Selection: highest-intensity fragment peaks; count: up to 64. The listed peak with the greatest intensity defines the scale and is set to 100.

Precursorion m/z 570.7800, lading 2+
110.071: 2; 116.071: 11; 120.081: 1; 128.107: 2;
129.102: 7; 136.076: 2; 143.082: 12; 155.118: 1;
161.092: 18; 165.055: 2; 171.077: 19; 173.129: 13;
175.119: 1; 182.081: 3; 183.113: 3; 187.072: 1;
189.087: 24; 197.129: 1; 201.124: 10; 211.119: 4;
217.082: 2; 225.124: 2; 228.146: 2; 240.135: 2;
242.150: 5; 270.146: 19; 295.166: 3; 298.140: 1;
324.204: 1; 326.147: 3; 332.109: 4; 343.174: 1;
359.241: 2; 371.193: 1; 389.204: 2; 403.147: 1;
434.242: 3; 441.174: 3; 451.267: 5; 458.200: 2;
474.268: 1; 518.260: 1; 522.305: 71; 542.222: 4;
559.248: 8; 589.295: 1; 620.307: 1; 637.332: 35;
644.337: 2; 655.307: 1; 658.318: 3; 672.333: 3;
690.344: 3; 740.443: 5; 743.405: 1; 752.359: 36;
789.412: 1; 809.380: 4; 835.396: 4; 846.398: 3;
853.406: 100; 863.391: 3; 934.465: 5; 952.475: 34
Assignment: STVTDDARLY
Estimated confidence: 99%
Modifications: none
Molecular formula: C48H77N13O19
Calculated mass: 1139.5459 Da
Matched intensity: 80%
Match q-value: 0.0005
From protein: Large ribosomal subunit protein eL18 (rpl-18, O45946)
Protein positions: 84-93
Fragment matches: 136.076 is imm(Y); 161.092 is a2; 171.077 is b2-H2O; 173.129 is int. TV-CO; 182.081 is y1; 183.113 is int. TV-H2O; 187.072 is int. DA; 189.087 is b2; 201.124 is int. TV; 217.082 is int. TD; 228.146 is int. AR; 270.146 is b3-H2O; 295.166 is y2; 332.109 is int. TDD; 343.174 is int. DAR; 371.193 is b4-H2O; 389.204 is b4; 403.147 is int. TDDA; 434.242 is y3-NH3; 451.267 is y3; 458.200 is int. DDAR; 518.260 is y9-H2O²⁺; 522.305 is y4; 620.307 is y5-NH3; 637.332 is y5; 752.359 is y6; 835.396 is y7-H2O; 846.398 is b8; 853.406 is y7; 934.465 is y8-H2O; 952.475 is y8

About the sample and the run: Source species: Caenorhabditis elegans. Conditions of this sample: strain: syp-4::ha(ie29); gfp::cosa-1(meIs8); genotype: HA-tagged SYP-4, GFP-tagged COSA-1; material: meiotic nuclei from germline; time: young adult (48 hours after L1); medium: peptone-enriched nematode growth medium with E. coli OP50; treatment: bait: anti-HA antibody (SYP-4::HA); extract: anti-HA immunoprecipitation, in-gel digestion. Digestion of the proteins employed chymotrypsin.